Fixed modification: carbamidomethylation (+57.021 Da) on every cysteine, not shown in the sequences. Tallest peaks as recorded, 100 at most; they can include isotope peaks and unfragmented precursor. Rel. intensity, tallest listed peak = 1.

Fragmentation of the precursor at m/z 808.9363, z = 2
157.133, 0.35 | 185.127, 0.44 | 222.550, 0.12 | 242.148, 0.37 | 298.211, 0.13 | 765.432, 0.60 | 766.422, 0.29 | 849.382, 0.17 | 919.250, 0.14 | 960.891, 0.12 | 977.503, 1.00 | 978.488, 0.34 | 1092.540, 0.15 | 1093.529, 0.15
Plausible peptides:
- ALLQVDPDFRDSLK (probable)
Mass error: +0.7 ppm
Organism: Streptococcus pneumoniae
Residues the ladder does not order: A1-L2, Q4-V5, P7-D8, F9-K14
Fragment ions:
157.133,a2
185.127,b2
242.148,LQ internal
298.211,b3
765.432,y6
977.503,y8
1092.540,y9

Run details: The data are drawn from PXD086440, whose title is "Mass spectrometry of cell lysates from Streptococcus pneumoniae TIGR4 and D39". The study covers Streptococcus pneumoniae TIGR4 and Streptococcus pneumoniae D39. The protein sample was treated with trypsin for digestion. Measurements were performed with Q Exactive HF as the instrument.